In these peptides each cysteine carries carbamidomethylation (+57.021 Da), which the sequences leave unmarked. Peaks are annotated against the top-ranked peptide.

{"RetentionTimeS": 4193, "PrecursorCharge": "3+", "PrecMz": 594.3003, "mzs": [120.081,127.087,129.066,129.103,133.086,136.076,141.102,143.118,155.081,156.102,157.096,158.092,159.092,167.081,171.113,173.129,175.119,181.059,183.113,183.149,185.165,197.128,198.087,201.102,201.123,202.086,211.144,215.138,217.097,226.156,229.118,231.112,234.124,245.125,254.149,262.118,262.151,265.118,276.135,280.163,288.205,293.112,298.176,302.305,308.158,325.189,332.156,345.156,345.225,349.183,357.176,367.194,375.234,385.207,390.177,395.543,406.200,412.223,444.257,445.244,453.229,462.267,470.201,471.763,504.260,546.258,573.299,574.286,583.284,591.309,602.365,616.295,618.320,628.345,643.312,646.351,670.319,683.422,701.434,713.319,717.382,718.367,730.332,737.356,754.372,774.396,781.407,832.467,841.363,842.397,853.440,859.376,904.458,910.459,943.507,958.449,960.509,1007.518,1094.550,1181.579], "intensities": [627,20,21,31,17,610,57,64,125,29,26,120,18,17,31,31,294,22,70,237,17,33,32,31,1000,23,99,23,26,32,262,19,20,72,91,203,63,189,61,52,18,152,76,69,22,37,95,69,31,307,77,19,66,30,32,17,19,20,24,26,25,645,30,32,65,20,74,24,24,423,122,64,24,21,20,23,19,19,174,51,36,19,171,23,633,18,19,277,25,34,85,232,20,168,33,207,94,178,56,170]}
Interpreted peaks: 201.123 = int(IS) | 462.267 = y4 | 754.372 = y6 | 120.081 = Imm-F | 136.076 = Imm-Y | 591.309 = y5 | 349.183 = y3 | 175.119 = y1 | 183.149 = int(PI-CO) | 262.118 = int(FN) | 265.118 = int(YE-CO) | 1007.518 = y9 | 1181.579 = y11 | 910.459 = y8 | 293.112 = int(YE) | 155.081 = int(PG) | 158.092 = y1-NH3 | 211.144 = int(PI) | 332.156 = y3-NH3 | 254.149 = int(PGV) | 853.440 = y7 | 298.176 = int(PIS) | 573.299 = y5-H2O | 245.125 = y2-NH3 | 183.113 = int(IS-H2O) | 504.260 = y9++ | 262.151 = y2 | 276.135 = b3 | 1094.550 = y10 | 280.163 = int(PIS-H2O) | 325.189 = int(NPI) | 390.177 = b4 | 129.103 = int(GV-CO) | 173.129 = int(IS-CO) | 385.207 = int(PISS) | 470.201 = b5-NH3 | 157.096 = int(GV) | 445.244 = y4-NH3 | 444.257 = y4-H2O | 574.286 = y5-NH3 | 583.284 = b6-NH3 | 129.066 = b2 | 546.258 = int(PGVYE) | 234.124 = int(FN-CO) | 127.087 = int(PG-CO) | 406.200 = int(YEL) | 670.319 = b7-NH3
Candidates:
* GAFNPISSPGVYELSSR - 99%
Calculated mass: 1779.8792 Da
Mass error: -0.1 ppm
Intensity explained: 72%
Protein's organism: Mus musculus
Cleavage: one end was not made by the enzyme

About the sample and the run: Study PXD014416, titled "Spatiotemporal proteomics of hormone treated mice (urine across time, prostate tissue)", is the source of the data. This sample is of Mus musculus origin. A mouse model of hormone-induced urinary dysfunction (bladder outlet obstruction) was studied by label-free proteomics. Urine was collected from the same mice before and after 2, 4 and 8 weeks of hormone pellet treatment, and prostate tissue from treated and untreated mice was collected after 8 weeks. Recorded for this sample: material: prostate; treatment: untreated; time: 8 weeks. The protease used was trypsin. Fragmentation was carried out by HCD, with Q Exactive as the instrument.